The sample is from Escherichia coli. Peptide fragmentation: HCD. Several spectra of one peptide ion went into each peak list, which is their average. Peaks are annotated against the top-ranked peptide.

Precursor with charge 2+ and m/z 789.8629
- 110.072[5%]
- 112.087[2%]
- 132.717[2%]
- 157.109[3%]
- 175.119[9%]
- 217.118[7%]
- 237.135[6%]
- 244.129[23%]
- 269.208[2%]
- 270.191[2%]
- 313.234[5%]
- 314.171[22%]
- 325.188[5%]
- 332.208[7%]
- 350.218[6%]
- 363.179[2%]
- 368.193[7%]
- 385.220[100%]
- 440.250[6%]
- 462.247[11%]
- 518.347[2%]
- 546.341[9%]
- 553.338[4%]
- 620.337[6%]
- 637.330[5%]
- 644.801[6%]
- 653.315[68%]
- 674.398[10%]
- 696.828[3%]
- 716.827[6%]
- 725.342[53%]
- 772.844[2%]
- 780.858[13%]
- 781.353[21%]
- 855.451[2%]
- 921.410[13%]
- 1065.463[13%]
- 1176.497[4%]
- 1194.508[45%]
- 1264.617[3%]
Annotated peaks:
175.119	y1 +R
363.179	y3 +GM
462.247	y4 +V
1194.508	y9
270.191	b2 +RI
385.220	b3 +D
157.109	y1-H2O
368.193	b3-NH3
620.337	b6-H2O
780.858	p-H2O^2+
781.353	p-NH3^2+
325.188	int(PVGA)
112.087	imm(R-NH3)
Candidates:
* RIDPVGAC[+305.0682]VGMR	0.90
Elemental formula: C62H107N21O21S3 | Calculated mass: 1577.7113 Da | Source protein: Transcription termination/antitermination protein NusA (nusA, P0AFF6) | Protein positions: 244-255 | Species: Escherichia coli | Order not fixed by the main ion series: R1-I2, P4-C8, G10-M11